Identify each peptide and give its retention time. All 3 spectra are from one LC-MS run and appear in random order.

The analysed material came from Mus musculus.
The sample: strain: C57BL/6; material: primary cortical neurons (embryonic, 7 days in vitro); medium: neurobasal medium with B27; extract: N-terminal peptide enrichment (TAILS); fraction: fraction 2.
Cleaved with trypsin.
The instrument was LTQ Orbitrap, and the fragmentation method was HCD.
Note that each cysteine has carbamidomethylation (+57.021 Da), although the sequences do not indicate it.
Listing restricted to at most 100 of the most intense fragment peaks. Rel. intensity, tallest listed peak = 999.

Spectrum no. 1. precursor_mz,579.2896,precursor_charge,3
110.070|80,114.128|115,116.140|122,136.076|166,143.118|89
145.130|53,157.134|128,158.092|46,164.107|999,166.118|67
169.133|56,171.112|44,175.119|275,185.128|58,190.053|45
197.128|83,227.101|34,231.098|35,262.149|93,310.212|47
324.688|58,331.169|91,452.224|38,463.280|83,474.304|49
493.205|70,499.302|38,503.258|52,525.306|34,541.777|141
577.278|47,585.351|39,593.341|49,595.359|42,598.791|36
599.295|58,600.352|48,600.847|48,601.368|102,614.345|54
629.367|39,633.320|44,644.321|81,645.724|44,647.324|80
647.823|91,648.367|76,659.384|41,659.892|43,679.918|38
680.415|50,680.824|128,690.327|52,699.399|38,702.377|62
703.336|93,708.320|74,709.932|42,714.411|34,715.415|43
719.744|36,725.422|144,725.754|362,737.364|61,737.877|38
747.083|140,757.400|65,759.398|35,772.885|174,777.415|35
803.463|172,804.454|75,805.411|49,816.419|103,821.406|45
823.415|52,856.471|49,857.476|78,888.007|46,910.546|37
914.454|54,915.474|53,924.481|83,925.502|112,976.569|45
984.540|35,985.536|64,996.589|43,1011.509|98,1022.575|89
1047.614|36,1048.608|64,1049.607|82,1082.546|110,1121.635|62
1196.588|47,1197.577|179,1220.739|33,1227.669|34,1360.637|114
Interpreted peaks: 136.076 (imm. Y); 158.092 (y1-NH3); 164.107 (a1); 175.119 (y1); 262.149 (y2); 324.688 (y5^2); 541.777 (y9^2); 599.295 (y10^2); 648.367 (y5); 680.824 (y11^2); 737.364 (y12^2); 759.398 (y6-H2O); 772.885 (y13^2); 777.415 (y6); 924.481 (y7); 1011.509 (y8); 1082.546 (y9); 1197.577 (y10); 1360.637 (y11)
Proposed peptides:
#1 [Dimethyl]-YALYDASFETK[Dimethyl]ESR - 90%
tR = 64.1 min

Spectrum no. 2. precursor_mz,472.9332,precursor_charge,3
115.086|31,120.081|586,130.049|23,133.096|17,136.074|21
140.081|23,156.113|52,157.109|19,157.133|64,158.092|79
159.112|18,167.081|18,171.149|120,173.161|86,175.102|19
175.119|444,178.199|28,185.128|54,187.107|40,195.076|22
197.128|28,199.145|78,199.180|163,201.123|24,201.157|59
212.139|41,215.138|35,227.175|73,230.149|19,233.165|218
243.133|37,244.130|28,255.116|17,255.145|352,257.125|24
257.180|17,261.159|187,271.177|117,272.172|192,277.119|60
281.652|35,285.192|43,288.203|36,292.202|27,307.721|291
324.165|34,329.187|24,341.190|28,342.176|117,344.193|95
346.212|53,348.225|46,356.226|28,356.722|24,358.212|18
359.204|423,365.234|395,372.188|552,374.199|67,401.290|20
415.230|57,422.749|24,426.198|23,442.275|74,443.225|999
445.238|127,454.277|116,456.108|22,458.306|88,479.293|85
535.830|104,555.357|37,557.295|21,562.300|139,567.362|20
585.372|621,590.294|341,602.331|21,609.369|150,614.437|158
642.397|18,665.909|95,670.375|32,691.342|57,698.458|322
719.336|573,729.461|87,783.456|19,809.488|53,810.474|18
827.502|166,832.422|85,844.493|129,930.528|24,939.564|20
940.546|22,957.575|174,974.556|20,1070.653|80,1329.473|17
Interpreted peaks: 120.081 (imm. F); 157.109 (y1-H2O); 158.092 (y1-NH3); 159.112 (a2); 175.119 (y1); 187.107 (b2); 199.180 (int(LI-CO)); 201.123 (int(LS)); 215.138 (int(EL-CO)); 227.175 (int(LI)); 243.133 (int(EL)); 244.130 (b3); 255.145 (y2-NH3); 257.125 (int(GQA)); 272.172 (y2); 277.119 (int(FE)); 341.190 (y3-H2O); 342.176 (y3-NH3); 344.193 (a4); 359.204 (y3); 372.188 (b4); 415.230 (a5); 426.198 (b5-NH3); 443.225 (b5); 454.277 (y4-H2O); 562.300 (a6); 567.362 (y5-H2O); 585.372 (y5); 590.294 (b6); 691.342 (a7); 698.458 (y6); 719.336 (b7); 809.488 (y7-H2O); 810.474 (y7-NH3); 827.502 (y7); 832.422 (b8)
Proposed peptides:
#1 [Dimethyl]-ASGQAFELILSPR - 90%
tR = 95.9 min

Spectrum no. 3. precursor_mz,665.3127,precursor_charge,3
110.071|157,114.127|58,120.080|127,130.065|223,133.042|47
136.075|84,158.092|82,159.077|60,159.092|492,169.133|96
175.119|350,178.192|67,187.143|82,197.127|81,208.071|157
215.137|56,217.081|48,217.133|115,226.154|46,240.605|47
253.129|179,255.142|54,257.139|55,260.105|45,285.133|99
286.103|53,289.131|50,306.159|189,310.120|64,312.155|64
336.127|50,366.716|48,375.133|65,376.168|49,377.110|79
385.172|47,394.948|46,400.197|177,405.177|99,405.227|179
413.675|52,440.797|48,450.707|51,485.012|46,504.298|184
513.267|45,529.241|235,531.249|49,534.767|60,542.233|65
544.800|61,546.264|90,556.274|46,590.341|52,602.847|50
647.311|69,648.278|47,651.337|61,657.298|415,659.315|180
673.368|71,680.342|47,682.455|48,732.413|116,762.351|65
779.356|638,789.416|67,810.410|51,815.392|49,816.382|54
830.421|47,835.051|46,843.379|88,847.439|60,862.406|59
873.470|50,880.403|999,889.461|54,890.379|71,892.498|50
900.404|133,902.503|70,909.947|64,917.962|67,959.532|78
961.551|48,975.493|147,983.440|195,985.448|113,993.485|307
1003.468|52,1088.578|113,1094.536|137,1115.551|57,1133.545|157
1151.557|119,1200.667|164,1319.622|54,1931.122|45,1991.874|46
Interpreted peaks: 110.071 (imm. H); 120.080 (imm. F); 133.042 (imm. C(cam)); 158.092 (y1-NH3); 159.077 (int(GT)); 159.092 (imm. W); 175.119 (y1); 187.143 (int(TL-CO)); 197.127 (int(TL-H2O)); 215.137 (int(TL)); 217.081 (int(TD)); 253.129 (b2); 257.139 (int(HF-CO)); 260.105 (int(CV)); 285.133 (int(HF)); 289.131 (y2-NH3); 306.159 (y2); 375.133 (int(DCV)); 377.110 (int(TDC)); 400.197 (b3); 405.177 (int(FEQ)); 405.227 (y3); 413.675 (b6-NH3^2); 450.707 (b7^2); 504.298 (y4); 529.241 (b4); 542.233 (int(HFEQ)); 647.311 (y5-NH3); 657.298 (b5); 659.315 (prec-H2O^3); 779.356 (y6); 843.379 (b6); 880.403 (y7); 900.404 (b7); 983.440 (b8-H2O); 993.485 (y8); 1094.536 (y9); 1133.545 (y10-H2O); 1151.557 (y10); 1319.622 (y11-H2O)
Proposed peptides:
#1 [Dimethyl]-SHFEQWGTLTDCVVMR - 90%
tR = 86.2 min